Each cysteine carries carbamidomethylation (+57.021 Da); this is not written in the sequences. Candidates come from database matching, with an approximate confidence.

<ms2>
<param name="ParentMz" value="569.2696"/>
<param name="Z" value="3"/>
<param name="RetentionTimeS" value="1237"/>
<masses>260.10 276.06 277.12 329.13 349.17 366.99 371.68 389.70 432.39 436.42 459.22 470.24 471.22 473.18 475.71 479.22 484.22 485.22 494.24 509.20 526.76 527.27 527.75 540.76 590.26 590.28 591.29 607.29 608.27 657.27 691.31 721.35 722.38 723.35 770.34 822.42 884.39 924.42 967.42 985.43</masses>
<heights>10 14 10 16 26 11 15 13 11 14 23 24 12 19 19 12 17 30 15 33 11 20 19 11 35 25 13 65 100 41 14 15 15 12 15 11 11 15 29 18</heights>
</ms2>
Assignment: FEAHGDINTIVCN[Deamidated]SK - very likely, 95%
Mods: deamidation on N13
Molecular formula: C72H112N20O26S
Monoisotopic mass: 1704.7777 Da
Precursor error: +5.4 ppm
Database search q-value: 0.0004
Neutral mass: 1704.787 Da
Interpreted peaks:
276.06  CN[Deamidated] internal
277.12  b2
329.13  b6^2
349.17  y3
484.22  b9-H2O^2
485.22  b4
509.20  y4
540.76  b10-H2O^2
590.26  y5-H2O
608.27  y5
657.27  b6
721.35  y6
770.34  b7
822.42  y7
884.39  b8
967.42  b9-H2O
985.43  b9

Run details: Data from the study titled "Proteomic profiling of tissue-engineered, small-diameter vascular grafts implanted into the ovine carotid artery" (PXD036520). Species of origin: Ovis aries. Digest: trypsin. The data come from timsTOF Pro.